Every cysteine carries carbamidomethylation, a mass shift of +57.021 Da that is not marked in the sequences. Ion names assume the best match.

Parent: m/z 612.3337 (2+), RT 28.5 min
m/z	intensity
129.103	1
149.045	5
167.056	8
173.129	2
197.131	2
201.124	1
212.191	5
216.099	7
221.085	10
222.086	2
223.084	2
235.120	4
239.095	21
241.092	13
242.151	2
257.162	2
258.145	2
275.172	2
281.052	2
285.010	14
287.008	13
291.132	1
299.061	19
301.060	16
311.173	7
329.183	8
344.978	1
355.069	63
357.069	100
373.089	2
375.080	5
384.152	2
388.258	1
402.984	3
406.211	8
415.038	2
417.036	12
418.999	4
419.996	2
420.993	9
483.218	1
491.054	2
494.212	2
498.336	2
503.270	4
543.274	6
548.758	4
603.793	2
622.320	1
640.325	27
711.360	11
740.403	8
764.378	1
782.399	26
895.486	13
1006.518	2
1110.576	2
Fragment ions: y1-H2O 129.103 | a2 173.129 | b2 201.124 | y2-H2O 257.162 | y2-NH3 258.145 | y2 275.172 | b3-H2O 311.173 | b3 329.183 | y3 406.211 | y4 543.274 | y5 640.325 | y6 711.360 | y7 782.399 | y8 895.486 | y9-NH3 1006.518 | y10 1110.576
Plausible peptides: {"LSQLAAPHMQK": "99%"}
Theoretical neutral mass: 1222.6492 Da; Bonds covered: 9 of 10; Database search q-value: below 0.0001; Organism: Brucella abortus; Observed mass: 1222.653 Da; Order not fixed by the main ion series: Q10-K11

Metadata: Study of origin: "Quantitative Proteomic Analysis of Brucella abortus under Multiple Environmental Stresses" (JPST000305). organism=Brucella abortus. Sample conditions: strain: 104-M; material: cells. Enzyme used for proteolysis: trypsin. Instrument = Q Exactive.